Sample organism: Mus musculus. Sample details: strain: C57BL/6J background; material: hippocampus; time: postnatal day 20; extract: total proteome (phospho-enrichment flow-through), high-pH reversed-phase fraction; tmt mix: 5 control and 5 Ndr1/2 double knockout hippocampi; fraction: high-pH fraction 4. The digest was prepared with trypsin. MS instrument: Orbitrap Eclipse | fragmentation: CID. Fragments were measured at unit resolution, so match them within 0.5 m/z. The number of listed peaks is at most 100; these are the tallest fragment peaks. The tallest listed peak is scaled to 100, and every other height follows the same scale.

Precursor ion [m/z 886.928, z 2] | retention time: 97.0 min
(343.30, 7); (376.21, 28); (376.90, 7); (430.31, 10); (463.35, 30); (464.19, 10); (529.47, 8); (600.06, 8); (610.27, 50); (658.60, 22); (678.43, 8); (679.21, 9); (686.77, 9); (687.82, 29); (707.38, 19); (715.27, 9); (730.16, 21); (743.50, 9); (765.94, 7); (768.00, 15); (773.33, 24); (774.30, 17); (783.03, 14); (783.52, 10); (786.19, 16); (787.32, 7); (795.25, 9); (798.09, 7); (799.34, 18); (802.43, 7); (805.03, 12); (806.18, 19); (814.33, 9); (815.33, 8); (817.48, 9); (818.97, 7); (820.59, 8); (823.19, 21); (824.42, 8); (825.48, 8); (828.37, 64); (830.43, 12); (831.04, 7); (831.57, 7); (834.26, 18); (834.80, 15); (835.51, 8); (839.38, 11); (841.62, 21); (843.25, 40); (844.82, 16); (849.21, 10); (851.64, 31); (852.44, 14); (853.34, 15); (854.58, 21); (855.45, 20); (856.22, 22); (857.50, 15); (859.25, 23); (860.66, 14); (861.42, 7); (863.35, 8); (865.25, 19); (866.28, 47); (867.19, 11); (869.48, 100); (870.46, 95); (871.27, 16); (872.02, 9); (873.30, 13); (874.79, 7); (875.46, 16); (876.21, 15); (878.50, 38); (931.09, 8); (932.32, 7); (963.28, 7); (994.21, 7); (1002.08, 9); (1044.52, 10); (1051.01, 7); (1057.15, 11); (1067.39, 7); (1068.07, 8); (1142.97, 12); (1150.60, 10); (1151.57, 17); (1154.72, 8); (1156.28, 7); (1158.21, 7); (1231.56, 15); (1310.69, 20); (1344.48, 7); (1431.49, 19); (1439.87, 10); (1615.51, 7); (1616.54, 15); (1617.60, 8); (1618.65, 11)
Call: (tmt)-ISLYC(cam)LSQDEC(cam)R
Chance of being right: 65%
Assignments:
mz,ion
343.30,b1
430.31,b2
678.43,a4
707.38,y5
866.28,b5
867.19,b5 13C
1067.39,y8